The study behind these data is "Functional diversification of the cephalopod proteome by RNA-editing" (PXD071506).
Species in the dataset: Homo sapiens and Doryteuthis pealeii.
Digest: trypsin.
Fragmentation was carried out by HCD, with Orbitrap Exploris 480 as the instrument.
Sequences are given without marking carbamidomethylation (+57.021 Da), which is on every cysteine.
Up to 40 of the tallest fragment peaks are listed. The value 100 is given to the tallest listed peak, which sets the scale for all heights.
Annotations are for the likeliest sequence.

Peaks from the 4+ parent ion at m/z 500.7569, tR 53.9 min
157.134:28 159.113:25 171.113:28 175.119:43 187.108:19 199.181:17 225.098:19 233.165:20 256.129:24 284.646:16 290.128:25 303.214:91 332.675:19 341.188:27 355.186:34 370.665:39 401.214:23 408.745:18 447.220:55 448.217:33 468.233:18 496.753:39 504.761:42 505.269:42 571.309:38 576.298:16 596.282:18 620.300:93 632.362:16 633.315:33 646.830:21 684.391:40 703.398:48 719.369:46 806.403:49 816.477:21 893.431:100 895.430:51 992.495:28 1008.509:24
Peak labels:
175.12,y1 +R
303.21,y2 +K
505.27,y4 +SD
620.30,y5 +D
719.37,y6 +V
806.40,y7 +S
893.43,y8 +S
447.22,y8 2+
992.50,y9 +V
496.75,y9 2+
596.28,b5
355.19,b6 2+ +L
895.43,b8 +EG
448.22,b8 2+
1008.51,b9 +L
504.76,b9 2+
401.21,y3-NH3
290.13,b5-NH3 2+
159.11,internal VS-CO
171.11,internal GL
187.11,internal VS
225.10,internal SH
Peptide call: KSHNELEGLVSSVDSDKR, near certain
Monoisotopic mass: 1998.9970 Da; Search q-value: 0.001; Measured neutral mass: 1998.998 Da; Stretches of unproven order: K1-E5, E7-G8, S15-D16